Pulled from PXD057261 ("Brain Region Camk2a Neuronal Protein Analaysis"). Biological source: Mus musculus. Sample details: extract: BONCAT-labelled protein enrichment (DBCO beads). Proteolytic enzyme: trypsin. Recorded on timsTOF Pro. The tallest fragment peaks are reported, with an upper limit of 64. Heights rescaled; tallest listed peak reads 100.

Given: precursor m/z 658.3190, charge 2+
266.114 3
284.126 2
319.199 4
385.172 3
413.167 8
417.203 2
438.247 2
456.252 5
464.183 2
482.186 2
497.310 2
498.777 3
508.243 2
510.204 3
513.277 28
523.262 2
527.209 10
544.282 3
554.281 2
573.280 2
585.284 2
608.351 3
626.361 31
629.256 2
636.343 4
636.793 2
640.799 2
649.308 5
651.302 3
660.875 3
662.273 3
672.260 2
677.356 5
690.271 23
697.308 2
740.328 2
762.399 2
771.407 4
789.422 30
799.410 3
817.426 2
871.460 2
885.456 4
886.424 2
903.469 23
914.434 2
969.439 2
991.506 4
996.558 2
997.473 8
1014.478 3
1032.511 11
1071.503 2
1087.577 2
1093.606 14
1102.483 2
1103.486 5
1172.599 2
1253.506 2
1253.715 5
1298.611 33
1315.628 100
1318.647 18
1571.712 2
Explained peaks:
- y3 +TAK, 319.199
- y4 +H, 456.252
- y5 +G, 513.277
- y6 +L, 626.361
- y7 +Y, 789.422
- y8 +N, 903.469
- y9 +E, 1032.511
- b3 +(-18.01)-ETA, 284.126
- b4 +E, 413.167
- b5 +N, 527.209
- b6 +Y, 690.271
- y4-H2O, 438.247
- y6-H2O, 608.351
- y7-H2O, 771.407
- y8-H2O, 885.456
- y9-NH3++, 508.243
- b3-H2O, 266.114
- b6-H2O, 672.260
- a4, 385.172
- a6, 662.273
- prec-H2O++, 649.308
- prec, 1315.628
Sequence: (-18.01)-ETAENYLGHTAK (75%)
Measured neutral mass: 1314.623 Da